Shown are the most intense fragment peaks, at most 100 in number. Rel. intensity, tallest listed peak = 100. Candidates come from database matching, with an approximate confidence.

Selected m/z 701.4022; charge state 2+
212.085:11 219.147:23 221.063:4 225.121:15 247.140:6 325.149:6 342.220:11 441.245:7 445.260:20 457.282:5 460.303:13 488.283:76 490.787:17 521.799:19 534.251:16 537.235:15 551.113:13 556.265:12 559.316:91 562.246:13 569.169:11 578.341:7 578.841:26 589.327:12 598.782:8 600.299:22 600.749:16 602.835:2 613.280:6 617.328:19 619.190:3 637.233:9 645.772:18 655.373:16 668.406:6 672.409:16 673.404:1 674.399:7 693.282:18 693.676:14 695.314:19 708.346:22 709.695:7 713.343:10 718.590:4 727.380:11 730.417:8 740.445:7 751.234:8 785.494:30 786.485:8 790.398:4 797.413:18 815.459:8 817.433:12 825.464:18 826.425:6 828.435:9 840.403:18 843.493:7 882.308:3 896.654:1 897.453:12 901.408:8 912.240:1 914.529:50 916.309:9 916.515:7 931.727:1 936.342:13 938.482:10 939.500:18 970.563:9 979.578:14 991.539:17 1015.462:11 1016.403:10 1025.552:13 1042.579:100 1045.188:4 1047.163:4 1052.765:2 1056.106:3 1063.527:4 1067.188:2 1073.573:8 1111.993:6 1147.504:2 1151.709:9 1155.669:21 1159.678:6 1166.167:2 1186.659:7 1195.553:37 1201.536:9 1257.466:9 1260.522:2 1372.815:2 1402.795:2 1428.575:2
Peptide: VFIQELINNIAK (prob. 99%)
Molecular formula: C65H108N16O18
Theoretical neutral mass: 1400.8028 Da
Precursor error: -9.2 ppm
Explained intensity: 41%
Bonds covered: 6 of 11
Protein: ATP synthase subunit beta (PDIGIT_LOCUS4140, A0A9W4U8R2)
Taxon: Periconia digitata
Cleavage: one end was not made by the enzyme
Residues whose order the peaks leave open: V1-F2, N8-K12
Annotation: 219.147 -> a2, 247.140 -> b2, 342.220 -> b3-H2O, 488.283 -> b4, 521.799 -> y9^2, 559.316 -> y5, 578.341 -> y10^2, 600.299 -> b5-NH3, 617.328 -> b5, 655.373 -> y6-NH3, 672.409 -> y6, 730.417 -> b6, 785.494 -> y7, 843.493 -> b7, 914.529 -> y8, 1025.552 -> y9-NH3, 1042.579 -> y9, 1155.669 -> y10

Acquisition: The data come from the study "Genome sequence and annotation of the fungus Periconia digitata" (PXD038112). The sample was sourced from Periconia digitata. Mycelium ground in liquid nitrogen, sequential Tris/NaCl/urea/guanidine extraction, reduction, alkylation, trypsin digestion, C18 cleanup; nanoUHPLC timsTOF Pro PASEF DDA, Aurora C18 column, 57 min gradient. Sample conditions: strain: Y3 (CNCM I-4278); material: mycelium. Protease: trypsin. The instrument was timsTOF Pro.